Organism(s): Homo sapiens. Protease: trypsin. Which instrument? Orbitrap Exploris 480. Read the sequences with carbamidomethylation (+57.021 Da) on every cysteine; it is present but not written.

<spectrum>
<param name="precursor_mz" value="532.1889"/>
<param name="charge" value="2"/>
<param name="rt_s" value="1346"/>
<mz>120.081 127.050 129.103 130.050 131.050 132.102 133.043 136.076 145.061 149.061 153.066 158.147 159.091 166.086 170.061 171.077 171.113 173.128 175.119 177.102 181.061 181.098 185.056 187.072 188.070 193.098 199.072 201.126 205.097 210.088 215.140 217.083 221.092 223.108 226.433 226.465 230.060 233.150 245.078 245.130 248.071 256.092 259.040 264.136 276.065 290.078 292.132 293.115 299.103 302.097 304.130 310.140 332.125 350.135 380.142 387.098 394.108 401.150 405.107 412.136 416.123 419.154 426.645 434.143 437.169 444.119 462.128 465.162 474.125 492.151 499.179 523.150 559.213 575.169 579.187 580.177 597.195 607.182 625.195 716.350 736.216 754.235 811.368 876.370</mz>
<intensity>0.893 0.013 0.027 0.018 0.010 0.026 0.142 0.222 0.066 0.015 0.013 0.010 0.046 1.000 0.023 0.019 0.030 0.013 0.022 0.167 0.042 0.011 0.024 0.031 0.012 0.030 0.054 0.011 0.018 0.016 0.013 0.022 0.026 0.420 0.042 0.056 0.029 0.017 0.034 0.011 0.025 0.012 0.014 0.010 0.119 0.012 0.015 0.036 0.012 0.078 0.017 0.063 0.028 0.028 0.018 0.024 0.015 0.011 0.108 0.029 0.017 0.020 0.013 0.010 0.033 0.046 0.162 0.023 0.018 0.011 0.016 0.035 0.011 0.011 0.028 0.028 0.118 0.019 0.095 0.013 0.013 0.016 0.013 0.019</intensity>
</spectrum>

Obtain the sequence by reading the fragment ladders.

The precursor, m/z 532.1889 with charge state 2+, has neutral mass 1062.363 Da.

y-ion ladder, read starting at the C-terminus, from H2O plus a proton (19.018):
y1 166.086: +147.068 = F
y2 223.108: +57.022 = G
y3 310.140: +87.032 = S
The whole peptide (MH+) lies 753.23 above the last y ion, matching a gap, not read here

The b ladder begins at 1.007 (a proton) and is read from the N-terminus:
b2 276.065: +275.058 = a gap, perhaps C(+57.02) + D
b3 405.107: +129.042 = E
b4 462.128: +57.021 = G
b5 625.195: +163.067 = Y
b6 754.235: +129.040 = E
From the last b ion up to MH+ less water: 291.12 = a gap, perhaps Q + Y

What the steps support is [275.058 Da]EGYESGF; they leave the rest open.

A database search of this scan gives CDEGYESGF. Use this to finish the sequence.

275.058: C[Carbamidomethyl]D, 275.058 by calculation
Whole peptide: calculated 1062.360 Da, measured 1062.363.

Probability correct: 99%
Peaks accounted for:
* 120.081 = immonium F
* 127.050 = int. SG-H2O
* 133.043 = a_1
* 136.076 = immonium Y
* 145.061 = int. SG
* 166.086 = y_1
* 187.072 = int. EG
* 193.098 = int. GY-CO
* 199.072 = int. ES-H2O
* 205.097 = y_2-H2O
* 217.083 = int. ES
* 221.092 = int. GY
* 223.108 = y_2
* 245.078 = int. DE
* 248.071 = a_2
* 276.065 = b_2
* 292.132 = y_3-H2O
* 293.115 = int. YE
* 302.097 = int. DEG
* 310.140 = y_3
* 332.125 = int. EGY-H2O
* 350.135 = int. EGY
* 387.098 = b_3-H2O
* 405.107 = b_3
* 437.169 = int. GYES
* 444.119 = b_4-H2O
* 462.128 = b_4
* 465.162 = int. DEGY
* 597.195 = a_5
* 607.182 = b_5-H2O
* 625.195 = b_5
* 754.235 = b_6